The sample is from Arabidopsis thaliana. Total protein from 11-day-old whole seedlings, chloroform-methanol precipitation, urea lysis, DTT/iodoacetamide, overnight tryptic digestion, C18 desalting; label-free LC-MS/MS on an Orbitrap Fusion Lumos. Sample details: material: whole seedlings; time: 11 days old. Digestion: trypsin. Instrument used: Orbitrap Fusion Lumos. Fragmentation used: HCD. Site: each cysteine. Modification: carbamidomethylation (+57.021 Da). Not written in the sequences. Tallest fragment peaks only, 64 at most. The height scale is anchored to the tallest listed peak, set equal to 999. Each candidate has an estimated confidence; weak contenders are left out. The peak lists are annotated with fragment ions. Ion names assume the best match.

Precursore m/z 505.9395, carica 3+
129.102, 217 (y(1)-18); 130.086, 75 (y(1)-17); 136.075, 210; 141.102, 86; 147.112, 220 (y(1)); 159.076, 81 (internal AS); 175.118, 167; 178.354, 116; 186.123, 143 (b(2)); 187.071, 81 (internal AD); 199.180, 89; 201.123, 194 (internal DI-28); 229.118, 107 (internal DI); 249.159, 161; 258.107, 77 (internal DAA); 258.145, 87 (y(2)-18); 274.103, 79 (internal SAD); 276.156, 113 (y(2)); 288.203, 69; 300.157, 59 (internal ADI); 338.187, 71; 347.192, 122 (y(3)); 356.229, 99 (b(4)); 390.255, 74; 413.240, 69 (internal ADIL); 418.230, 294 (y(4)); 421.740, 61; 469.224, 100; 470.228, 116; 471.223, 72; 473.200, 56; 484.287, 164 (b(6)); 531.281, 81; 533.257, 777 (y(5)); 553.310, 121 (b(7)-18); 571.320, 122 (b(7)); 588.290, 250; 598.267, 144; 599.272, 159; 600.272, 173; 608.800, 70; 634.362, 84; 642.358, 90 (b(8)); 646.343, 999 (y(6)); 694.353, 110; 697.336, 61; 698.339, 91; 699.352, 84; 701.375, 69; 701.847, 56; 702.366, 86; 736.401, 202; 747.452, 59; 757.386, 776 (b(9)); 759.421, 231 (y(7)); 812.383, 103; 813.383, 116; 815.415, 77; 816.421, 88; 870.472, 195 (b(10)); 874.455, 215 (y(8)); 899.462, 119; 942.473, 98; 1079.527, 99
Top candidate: GKVAGASADILDAAEK
Reliability: high
Modifications: none
Calculated mass: 1514.7940 Da
Intensity explained: 60%
Backbone bonds with an ion: 12 of 15
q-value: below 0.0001
Neutral mass: 1514.797 Da
Probably mixed in: AGHPPGAINVEMYR, 3+, precursor 504.59. Ions: 175.118 y(1), 469.224 y(3), 588.290 b(7), 598.267 y(4), 697.336 y(5), 701.375 b(8), 815.415 b(9)